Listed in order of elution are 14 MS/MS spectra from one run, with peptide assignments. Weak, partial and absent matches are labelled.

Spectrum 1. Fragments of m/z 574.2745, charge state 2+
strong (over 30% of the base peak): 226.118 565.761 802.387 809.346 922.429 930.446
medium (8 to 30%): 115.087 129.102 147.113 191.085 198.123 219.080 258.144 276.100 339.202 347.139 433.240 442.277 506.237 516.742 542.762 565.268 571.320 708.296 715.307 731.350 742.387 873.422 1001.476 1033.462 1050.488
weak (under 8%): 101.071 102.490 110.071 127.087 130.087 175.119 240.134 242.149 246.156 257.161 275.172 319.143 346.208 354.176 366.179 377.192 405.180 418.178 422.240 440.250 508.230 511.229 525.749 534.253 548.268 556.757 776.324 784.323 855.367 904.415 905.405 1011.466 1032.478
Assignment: PQLTC[+57.0215]DSAQK [99%]
PTMs: carbamidomethylation on C5 | Intensity explained: 59% | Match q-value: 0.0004
Peak identities:
922.429: y8
226.118: b2
809.346: y7
565.761: parent-NH3^2
339.202: b3
433.240: y4
1050.488: y9
708.296: y6
198.123: a2
516.742: y9-H2O^2
1033.462: y9-NH3
147.113: y1
565.268: parent-H2O^2
129.102: y1-H2O
715.307: b6
258.144: y2-NH3
275.172: y2
548.268: y5
405.180: y7^2
346.208: y3
440.250: b4
904.415: y8-H2O
257.161: y2-H2O
101.071: imm Q
525.749: y9^2
130.087: y1-NH3
784.323: b7-H2O
905.405: y8-NH3
1032.478: y9-H2O
422.240: b4-H2O
242.149: int(QL)
855.367: b8-H2O

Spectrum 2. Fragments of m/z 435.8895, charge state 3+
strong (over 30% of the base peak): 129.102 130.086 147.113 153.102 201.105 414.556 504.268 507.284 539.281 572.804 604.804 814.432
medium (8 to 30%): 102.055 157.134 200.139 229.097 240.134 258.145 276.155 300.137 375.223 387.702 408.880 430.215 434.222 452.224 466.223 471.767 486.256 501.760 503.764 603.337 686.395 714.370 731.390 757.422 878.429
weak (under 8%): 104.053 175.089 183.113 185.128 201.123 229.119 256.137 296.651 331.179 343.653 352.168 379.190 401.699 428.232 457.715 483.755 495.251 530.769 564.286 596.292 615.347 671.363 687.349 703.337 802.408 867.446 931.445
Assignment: PMAKM[+15.9949]QVEVEK [99%]
PTMs: oxidation on M5 | Intensity explained: 82% | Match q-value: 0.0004
Peak identities:
414.556: parent-CH4SO^3
129.102: y1-H2O
539.281: y9^2
572.804: y10-CH4SO^2
604.804: y10^2
201.105: a2
147.113: y1
507.284: y9-CH4SO^2
504.268: y4
814.432: y7-CH4SO
130.086: y1-NH3
503.764: y8^2
200.139: int(AK)
276.155: y2
258.145: y2-H2O
375.223: y3
878.429: y7
603.337: y5
471.767: y8-CH4SO^2
731.390: y6
229.097: b2
486.256: y4-H2O
466.223: b8^2
102.055: imm E
300.137: b3
714.370: y6-NH3
430.215: parent-NH3^3
867.446: b8-CH4SO
931.445: b8
596.292: y10-NH3^2
495.251: y8-NH3^2
229.119: int(VE)
331.179: int(MAK)
104.053: imm M
428.232: b4
530.769: y9-NH3^2
201.123: int(VE-CO)
703.337: b6
802.408: b7
343.653: b6-NH3^2
352.168: b6^2
401.699: b7^2
457.715: b8-NH3^2

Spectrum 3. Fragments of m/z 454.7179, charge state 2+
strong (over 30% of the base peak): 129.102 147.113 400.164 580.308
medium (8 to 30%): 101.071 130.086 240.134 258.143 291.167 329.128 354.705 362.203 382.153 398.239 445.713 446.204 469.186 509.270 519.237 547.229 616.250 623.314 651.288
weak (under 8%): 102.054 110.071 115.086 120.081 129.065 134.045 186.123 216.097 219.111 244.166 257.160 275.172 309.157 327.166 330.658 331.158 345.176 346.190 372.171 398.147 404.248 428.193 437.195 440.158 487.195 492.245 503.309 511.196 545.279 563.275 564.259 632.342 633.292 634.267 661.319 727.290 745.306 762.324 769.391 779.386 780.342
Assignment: C[+39.9949]GKAFSQK [70%]
Peak identities:
129.102: y1-H2O
580.308: y5
400.164: b4
147.113: y1
509.270: y4
446.204: parent-NH3^2
362.203: y3
547.229: b5
382.153: b4-H2O
130.086: y1-NH3
519.237: a5
329.128: b3
258.143: y2-NH3
445.713: parent-H2O^2
616.250: b6-H2O
101.071: imm Q
354.705: y6^2
634.267: b6
120.081: imm F
563.275: y5-NH3
372.171: a4
275.172: y2
257.160: y2-H2O
745.306: b7-NH3
345.176: y3-NH3
186.123: int(GK)
762.324: b7
216.097: int(SQ)
492.245: y4-NH3
219.111: int(AF)
346.190: y6-NH3^2

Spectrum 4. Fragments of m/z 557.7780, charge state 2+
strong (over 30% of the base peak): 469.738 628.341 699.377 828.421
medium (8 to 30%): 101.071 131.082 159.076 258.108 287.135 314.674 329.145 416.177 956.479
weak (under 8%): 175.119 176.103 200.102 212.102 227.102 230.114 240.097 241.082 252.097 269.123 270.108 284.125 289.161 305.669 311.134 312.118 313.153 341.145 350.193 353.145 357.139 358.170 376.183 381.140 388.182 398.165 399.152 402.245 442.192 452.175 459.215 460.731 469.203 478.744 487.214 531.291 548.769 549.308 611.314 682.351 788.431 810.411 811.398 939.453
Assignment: SAQEAPELNR [99%]
PTMs: none | Intensity explained: 91% | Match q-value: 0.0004
Peak identities:
628.341: y5
699.377: y6
828.421: y7
469.738: y8-H2O^2
314.674: y5^2
101.071: imm Q
159.076: b2
131.082: a2
258.108: int(QE)
329.145: int(AQE)
287.135: b3
416.177: b4
956.479: y8
939.453: y8-NH3
402.245: y3
487.214: b5
289.161: y2
478.744: y8^2
531.291: y4
350.193: y6^2
469.203: b5-H2O
200.102: int(AQ)
810.411: y7-H2O
611.314: y5-NH3
311.134: int(AQE-H2O)
398.165: b4-H2O
175.119: y1
399.152: b4-NH3
230.114: int(QE-CO)
240.097: int(QE-H2O)
227.102: int(PE)
269.123: b3-H2O
548.769: parent-H2O^2
388.182: a4
459.215: a5
682.351: y6-NH3
811.398: y7-NH3
270.108: b3-NH3
305.669: y5-H2O^2

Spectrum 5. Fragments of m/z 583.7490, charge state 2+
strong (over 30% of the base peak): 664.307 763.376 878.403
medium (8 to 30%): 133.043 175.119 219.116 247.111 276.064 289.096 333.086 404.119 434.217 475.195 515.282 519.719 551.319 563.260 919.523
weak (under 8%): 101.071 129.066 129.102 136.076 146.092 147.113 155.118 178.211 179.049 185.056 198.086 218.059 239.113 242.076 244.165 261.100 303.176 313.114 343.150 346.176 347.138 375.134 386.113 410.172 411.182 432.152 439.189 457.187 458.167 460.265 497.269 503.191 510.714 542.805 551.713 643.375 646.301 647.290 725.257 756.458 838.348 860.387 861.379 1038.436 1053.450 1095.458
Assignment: AGC[+57.0215]DVTEMQR [99%]
PTMs: carbamidomethylation on C3 | Intensity explained: 70% | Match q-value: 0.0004
Peak identities:
664.307: y5
878.403: y7
763.376: y6
563.260: y4
133.043: imm C(cam)
434.217: y3
404.119: b4
289.096: b3
276.064: int(C[+57.0215]D)
519.719: y8^2
475.195: a5
333.086: int(GC[+57.0215]D)
175.119: y1
303.176: y2
261.100: a3
510.714: y8-H2O^2
1038.436: y8
129.066: b2
503.191: b5
375.134: int(C[+57.0215]DV)
218.059: int(GC[+57.0215])
101.071: a2
646.301: y5-H2O
386.113: b4-H2O
1095.458: y9
861.379: y7-NH3
860.387: y7-H2O
432.152: int(GC[+57.0215]DV)

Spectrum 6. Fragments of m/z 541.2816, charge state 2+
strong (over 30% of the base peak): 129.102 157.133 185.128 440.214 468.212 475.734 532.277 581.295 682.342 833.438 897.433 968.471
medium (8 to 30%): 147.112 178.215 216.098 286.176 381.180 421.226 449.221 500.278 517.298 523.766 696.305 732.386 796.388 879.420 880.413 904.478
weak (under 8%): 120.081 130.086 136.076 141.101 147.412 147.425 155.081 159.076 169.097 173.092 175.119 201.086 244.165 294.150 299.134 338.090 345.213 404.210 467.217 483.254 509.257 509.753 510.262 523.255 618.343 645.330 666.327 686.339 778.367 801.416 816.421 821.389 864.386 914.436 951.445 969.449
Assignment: LATNTLSSM[+15.9949]K [99%]
PTMs: oxidation on M9 | Intensity explained: 80% | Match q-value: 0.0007
Peak identities:
897.433: y8
157.133: a2
185.128: b2
532.277: parent-H2O^2
468.212: y4
129.102: y1-H2O
682.342: y6
440.214: y8-H2O^2
833.438: y8-CH4SO
581.295: y5
475.734: y9-H2O^2
968.471: y9
796.388: y7
147.112: y1
216.098: int(TN)
880.413: y8-NH3
449.221: y8^2
879.420: y8-H2O
732.386: y7-CH4SO
381.180: y3
517.298: y5-CH4SO
286.176: b3
904.478: y9-CH4SO
173.092: int(AT)
404.210: y4-CH4SO
618.343: y6-CH4SO
130.086: y1-NH3
155.081: int(AT-H2O)
951.445: y9-NH3
483.254: b5-H2O
294.150: y2

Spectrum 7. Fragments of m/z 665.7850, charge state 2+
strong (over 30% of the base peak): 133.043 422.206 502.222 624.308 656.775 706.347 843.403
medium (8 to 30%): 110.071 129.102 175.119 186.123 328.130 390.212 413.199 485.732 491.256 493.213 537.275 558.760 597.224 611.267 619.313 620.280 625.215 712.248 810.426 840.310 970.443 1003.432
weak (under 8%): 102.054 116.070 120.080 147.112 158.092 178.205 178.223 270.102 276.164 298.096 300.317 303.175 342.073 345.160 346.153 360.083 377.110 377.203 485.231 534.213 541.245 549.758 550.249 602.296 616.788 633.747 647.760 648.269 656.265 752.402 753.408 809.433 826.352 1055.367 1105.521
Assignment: C[+39.9949]ALC[+57.0215]HSQTNTR [75%]
Peak identities:
706.347: y6
656.775: parent-H2O^2
843.403: y7
422.206: y7^2
133.043: imm C(cam)
502.222: y8^2
619.313: y5
110.071: imm H
491.256: y4
175.119: y1
390.212: y3
1003.432: y8
597.224: a5
625.215: b5
413.199: y7-H2O^2
328.130: b3
558.760: y9^2
493.213: y8-H2O^2
712.248: b6
840.310: b7
602.296: y5-NH3
276.164: y2
298.096: int(C[+57.0215]H)
550.249: y9-NH3^2
158.092: y1-NH3
549.758: y9-H2O^2
345.160: y6-NH3^2
270.102: int(C[+57.0215]H-CO)

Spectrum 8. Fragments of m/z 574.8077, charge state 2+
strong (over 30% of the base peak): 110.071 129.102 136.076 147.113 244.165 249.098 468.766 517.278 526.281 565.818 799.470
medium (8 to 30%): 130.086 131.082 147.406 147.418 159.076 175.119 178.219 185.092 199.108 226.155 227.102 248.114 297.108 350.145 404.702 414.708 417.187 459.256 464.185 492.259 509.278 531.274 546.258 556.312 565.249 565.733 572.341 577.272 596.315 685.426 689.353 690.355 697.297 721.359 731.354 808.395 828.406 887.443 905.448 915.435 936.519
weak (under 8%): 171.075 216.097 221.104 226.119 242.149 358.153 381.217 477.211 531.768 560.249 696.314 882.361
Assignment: PDHNLLSQPK [99%]
PTMs: none | Intensity explained: 56% | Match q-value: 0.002
Peak identities:
244.165: y2
468.766: y8^2
129.102: y1-H2O
110.071: imm H
799.470: y7
526.281: y9^2
147.113: y1
517.278: y9-H2O^2
572.341: y5
905.448: b8
685.426: y6
459.256: y4
577.272: b5
226.155: y2-H2O
350.145: b3
936.519: y8
887.443: b8-H2O
185.092: a2
130.086: y1-NH3
690.355: b6
464.185: b4
226.119: int(QP)
560.249: b5-NH3
216.097: int(SQ)

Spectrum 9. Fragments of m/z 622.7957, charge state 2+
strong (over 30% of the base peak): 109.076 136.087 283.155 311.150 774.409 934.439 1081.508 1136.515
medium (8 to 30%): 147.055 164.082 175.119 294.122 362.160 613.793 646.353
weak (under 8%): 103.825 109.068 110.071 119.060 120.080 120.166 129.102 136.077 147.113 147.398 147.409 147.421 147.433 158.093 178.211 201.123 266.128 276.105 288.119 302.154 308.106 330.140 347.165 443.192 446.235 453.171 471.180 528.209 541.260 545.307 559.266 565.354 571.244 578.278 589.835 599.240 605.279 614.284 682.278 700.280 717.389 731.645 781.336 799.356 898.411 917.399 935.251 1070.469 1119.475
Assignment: [+26.0157]-HFC[+57.0215]GATVVGDR [50%]
Peak identities:
934.439: y9
1081.508: y10
136.087: a1
311.150: b2
774.409: y8
283.155: a2
175.119: y1
613.793: parent-H2O^2
164.082: b1
646.353: y6
614.284: parent-NH3^2
471.180: b3
347.165: y3
446.235: y4
599.240: b5
1070.469: b10
545.307: y5
717.389: y7
120.080: imm F
453.171: b3-H2O
799.356: b7
330.140: y3-NH3
110.071: imm H
541.260: y10^2
700.280: b6
571.244: a5
308.106: int(FC[+57.0215])
201.123: int(TV)
682.278: b6-H2O
158.093: y1-NH3

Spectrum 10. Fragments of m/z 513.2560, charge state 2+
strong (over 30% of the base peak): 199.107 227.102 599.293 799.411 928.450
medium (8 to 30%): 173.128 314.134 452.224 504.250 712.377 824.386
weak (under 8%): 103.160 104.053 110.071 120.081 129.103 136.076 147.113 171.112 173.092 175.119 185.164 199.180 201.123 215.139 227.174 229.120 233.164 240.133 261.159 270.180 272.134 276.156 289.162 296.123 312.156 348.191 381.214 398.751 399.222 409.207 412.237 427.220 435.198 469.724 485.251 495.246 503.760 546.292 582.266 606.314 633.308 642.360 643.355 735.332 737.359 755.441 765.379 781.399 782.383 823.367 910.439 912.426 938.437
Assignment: PESIFYNR [99%]
PTMs: none | Intensity explained: 84% | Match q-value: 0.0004
Peak identities:
799.411: y6
928.450: y7
199.107: a2
599.293: y4
227.102: b2
173.128: int(SI-CO)
314.134: b3
712.377: y5
452.224: y3
504.250: parent-H2O^2
910.439: y7-H2O
296.123: b3-H2O
175.119: y1
201.123: int(SI)
409.207: b4-H2O
120.081: imm F
399.222: a4
136.076: imm Y
582.266: y4-NH3
427.220: b4
781.399: y6-H2O
782.383: y6-NH3
289.162: y2
272.134: y2-NH3
435.198: y3-NH3
348.191: int(SIF)
261.159: int(IF)
233.164: int(IF-CO)

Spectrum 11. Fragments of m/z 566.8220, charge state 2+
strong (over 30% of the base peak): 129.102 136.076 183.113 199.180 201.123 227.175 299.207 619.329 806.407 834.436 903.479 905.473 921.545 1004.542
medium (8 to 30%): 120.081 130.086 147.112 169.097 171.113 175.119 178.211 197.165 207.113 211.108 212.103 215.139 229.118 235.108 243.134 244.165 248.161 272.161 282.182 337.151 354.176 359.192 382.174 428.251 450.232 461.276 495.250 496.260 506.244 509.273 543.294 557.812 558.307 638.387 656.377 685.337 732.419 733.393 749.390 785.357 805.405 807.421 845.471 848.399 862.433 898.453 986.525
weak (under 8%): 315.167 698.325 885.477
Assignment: KGLPIDNFTK [99%]
PTMs: none | Intensity explained: 27% | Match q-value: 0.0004
Peak identities:
834.436: y7
129.102: y1-H2O
299.207: b3
1004.542: y9
248.161: y2
147.112: y1
558.307: parent-NH3^2
509.273: y4
120.081: imm F
130.086: y1-NH3
557.812: parent-H2O^2
282.182: b3-NH3
169.097: b2-NH3
986.525: b9
885.477: b8

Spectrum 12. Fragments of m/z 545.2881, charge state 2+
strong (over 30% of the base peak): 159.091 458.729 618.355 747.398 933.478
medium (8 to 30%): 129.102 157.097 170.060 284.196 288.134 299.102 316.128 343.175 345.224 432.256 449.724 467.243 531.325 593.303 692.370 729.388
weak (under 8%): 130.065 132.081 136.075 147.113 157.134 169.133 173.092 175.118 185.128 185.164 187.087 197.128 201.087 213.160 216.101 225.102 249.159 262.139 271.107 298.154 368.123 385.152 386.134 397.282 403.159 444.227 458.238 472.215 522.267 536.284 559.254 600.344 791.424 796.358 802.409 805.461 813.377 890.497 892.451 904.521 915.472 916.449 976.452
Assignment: GVWESVSGLR [99%]
PTMs: none | Intensity explained: 74% | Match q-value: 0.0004
Peak identities:
618.355: y6
747.398: y7
159.091: imm W
933.478: y8
458.729: y8-NH3^2
129.102: a2
432.256: y4
316.128: int(WE)
531.325: y5
467.243: y8^2
345.224: y3
343.175: b3
729.388: y7-H2O
288.134: int(WE-CO)
157.097: b2
175.118: y1
458.238: y8-H2O^2
536.284: parent-H2O^2
403.159: int(WES)
472.215: b4
916.449: y8-NH3
600.344: y6-H2O
385.152: int(WES-H2O)
444.227: a4
559.254: b5

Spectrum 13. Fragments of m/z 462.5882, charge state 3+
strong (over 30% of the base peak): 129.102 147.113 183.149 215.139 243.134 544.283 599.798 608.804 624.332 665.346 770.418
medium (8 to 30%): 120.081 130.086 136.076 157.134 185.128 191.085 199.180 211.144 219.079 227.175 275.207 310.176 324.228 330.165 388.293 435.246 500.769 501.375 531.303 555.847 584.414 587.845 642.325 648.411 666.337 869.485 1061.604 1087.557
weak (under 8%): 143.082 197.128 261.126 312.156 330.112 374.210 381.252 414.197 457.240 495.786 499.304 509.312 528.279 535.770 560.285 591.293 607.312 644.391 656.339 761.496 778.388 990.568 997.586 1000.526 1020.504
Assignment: KN[+0.9840]HDEIYPIKK [60%]; else KNHDEIYPIKK picked at isotope +1 [20%]
The 1 Da shift has two readings: isotope or deamidation.
Peak identities (top candidate):
129.102: y1-H2O
147.113: y1
648.411: y5
275.207: y2
136.076: imm Y
130.086: y1-NH3
388.293: y3
381.252: y6^2
761.496: y6

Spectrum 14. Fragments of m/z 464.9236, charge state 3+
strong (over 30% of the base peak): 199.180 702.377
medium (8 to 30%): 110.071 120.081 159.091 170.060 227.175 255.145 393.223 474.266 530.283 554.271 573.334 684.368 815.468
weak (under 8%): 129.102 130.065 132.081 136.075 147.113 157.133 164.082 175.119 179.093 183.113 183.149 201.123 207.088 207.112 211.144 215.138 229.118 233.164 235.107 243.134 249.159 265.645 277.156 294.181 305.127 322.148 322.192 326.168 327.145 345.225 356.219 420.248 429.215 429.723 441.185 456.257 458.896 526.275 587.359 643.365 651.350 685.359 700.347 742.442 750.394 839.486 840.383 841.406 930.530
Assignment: [+26.0157]-HYNIPVIHAFR [85%]
PTMs: an acetaldehyde adduct on the N-terminus | Intensity explained: 25% | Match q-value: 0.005
Peak identities:
554.271: b4
530.283: y4
110.071: imm H
120.081: imm F
393.223: y3
643.365: y5
175.119: y1
265.645: y4^2
441.185: b3
750.394: b6
839.486: y7
136.075: imm Y
526.275: a4
420.248: y7^2
322.192: y2
742.442: y6
326.168: b5^2
164.082: b1
327.145: b2

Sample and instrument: Recorded for this sample: run type: standard; material: synthetic tryptic peptide pool. Data were collected with HCD fragmentation on Orbitrap Fusion ETD. Origin: chemical peptide synthesis.